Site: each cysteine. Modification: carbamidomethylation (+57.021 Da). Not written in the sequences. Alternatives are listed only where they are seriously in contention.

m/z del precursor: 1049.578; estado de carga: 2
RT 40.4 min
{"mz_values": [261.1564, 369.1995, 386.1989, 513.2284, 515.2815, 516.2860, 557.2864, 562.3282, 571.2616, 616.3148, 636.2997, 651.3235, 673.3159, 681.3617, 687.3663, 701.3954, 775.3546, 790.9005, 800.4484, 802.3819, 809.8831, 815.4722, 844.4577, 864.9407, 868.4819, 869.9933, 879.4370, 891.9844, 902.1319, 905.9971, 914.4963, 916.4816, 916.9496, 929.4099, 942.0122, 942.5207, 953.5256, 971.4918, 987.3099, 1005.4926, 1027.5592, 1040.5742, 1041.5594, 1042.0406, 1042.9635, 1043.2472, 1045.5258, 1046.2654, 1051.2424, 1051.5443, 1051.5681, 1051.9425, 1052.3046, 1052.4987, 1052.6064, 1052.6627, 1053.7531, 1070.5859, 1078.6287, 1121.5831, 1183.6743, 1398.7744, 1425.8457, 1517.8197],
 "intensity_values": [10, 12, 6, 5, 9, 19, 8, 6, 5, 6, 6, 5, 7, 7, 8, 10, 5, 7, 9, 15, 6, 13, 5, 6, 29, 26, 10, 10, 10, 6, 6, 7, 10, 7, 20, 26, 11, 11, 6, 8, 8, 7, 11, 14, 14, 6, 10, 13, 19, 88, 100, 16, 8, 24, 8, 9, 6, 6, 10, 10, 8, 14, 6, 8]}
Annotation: y5 at 515.2815, y7 at 687.3663, b6 at 701.3954, y8 at 800.4484, y17^2 at 868.4819, y9 at 914.4963, y18^2 at 942.0122, y18^2 13C at 942.5207, p-H2O^2 at 1040.5742, y11 at 1070.5859, y12 at 1183.6743
Candidate peptides:
1. SKFPQIDVIVGNIATPEAAK, very likely
Theoretical neutral mass: 2097.1470 Da
Explained intensity: 17%
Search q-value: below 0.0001
Precursor neutral mass: 2097.141 Da
Order not shown by the fragments: S1-K2, P4-I6, D7-V8, V10-G11, A14-T15, P16-K20

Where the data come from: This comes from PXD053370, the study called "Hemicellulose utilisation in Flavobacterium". Sampled organism(s): Flavobacterium sp. F52. Experimental condition: strain: DSM2064 (UW101); material: whole cells; medium: minimal A medium with glucose. The enzyme used for digestion was trypsin. Tandem mass spectra were obtained on Orbitrap Fusion.